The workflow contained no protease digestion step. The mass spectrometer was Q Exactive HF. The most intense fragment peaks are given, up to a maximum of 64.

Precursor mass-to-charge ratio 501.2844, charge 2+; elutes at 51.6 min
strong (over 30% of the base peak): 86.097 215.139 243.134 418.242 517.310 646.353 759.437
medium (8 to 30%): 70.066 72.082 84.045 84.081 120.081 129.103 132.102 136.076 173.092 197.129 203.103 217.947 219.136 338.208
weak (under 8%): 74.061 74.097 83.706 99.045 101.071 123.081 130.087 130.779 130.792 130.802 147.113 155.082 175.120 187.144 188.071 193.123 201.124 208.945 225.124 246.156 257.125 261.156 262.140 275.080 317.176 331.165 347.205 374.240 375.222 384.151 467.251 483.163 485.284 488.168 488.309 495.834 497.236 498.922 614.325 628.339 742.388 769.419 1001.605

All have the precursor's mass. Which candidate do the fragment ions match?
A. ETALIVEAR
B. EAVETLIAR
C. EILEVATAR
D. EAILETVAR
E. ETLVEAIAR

Candidate C: EILEVATAR. Matching the b and y ions to the spectrum gives 2 for A, 2 for B, 8 for C, 2 for D and 2 for E.

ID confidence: 99%
Fragment annotation: imm(V) at 72.082, imm(T) at 74.061, imm(E-H2O) at 84.045, imm(L/I) at 86.097, int(AT-H2O) at 155.082, int(AT) at 173.092, y1 at 175.120, a2 at 215.139, b2-H2O at 225.124, b2 at 243.134, y2 at 246.156, b3-H2O at 338.208, y3 at 347.205, y4 at 418.242, b4-H2O at 467.251, y5 at 517.310, y6-H2O at 628.339, y6 at 646.353, y7 at 759.437